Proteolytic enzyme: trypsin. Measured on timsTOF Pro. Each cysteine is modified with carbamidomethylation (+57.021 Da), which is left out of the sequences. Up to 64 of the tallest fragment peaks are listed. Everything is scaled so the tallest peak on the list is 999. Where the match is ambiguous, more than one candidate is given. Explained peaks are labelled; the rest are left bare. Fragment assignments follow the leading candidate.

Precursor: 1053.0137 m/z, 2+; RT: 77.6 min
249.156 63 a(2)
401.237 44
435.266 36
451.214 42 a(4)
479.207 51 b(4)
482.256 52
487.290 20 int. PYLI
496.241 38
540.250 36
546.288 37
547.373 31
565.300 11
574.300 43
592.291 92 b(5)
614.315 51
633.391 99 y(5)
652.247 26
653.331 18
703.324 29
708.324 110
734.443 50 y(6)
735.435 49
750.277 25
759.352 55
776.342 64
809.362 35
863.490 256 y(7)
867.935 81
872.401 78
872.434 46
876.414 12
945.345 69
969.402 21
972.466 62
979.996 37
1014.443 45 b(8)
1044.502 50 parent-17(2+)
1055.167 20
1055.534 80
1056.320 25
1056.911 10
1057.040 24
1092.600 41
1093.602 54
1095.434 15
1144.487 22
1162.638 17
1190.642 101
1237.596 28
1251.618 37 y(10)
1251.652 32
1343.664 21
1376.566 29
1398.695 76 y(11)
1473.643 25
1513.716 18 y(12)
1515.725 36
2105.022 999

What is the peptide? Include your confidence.
YLSDLDFCEVETPYLIK [0.99]

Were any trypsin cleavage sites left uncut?
Count: 0.

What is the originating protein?
Aspartate--tRNA ligase (aspS, A5FKJ2), residues 154 to 170.

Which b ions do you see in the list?
b4, b5 and b8.

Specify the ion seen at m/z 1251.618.
The ion observed at m/z 1251.618 is y(10). It represents the last 10 residues (CEVETPYLIK), charge 1+.